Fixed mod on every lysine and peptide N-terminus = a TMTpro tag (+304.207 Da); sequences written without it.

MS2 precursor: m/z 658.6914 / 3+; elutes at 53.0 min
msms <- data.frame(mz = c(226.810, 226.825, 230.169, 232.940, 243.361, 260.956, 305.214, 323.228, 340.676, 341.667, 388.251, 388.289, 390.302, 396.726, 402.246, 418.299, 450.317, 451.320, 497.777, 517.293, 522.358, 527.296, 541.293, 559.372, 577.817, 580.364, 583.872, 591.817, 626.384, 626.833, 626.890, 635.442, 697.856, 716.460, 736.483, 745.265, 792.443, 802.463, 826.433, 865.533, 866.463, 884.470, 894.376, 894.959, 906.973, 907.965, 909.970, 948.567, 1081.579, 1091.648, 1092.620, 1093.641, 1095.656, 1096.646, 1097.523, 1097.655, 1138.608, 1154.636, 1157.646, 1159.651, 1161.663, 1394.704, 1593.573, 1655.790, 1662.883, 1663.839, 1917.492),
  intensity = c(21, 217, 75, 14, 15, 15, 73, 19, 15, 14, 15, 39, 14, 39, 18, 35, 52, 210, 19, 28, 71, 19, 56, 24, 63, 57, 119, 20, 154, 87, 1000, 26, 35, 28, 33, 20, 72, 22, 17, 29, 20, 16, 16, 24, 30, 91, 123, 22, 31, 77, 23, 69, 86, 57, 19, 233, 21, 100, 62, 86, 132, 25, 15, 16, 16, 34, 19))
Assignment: RPFSMASTPDEK (prob. 90%)
Monoisotopic mass: 1973.0537 Da | Error: -0.7 ppm | Bonds covered: 5 of 11 | Order taken from the database: R1-A6, P9-D10
Annotation: 451.32 -> y1; 305.21 -> intact tag; 792.44 -> y4; 580.36 -> y2; 541.29 -> b7(2+); 396.73 -> y4(2+); 697.86 -> b10(2+); 1081.58 -> b7; 1394.70 -> b10; 591.82 -> b8(2+); 497.78 -> b6(2+)

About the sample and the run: Proteins were proteolysed with trypsin. The instrument used was Orbitrap Fusion Lumos.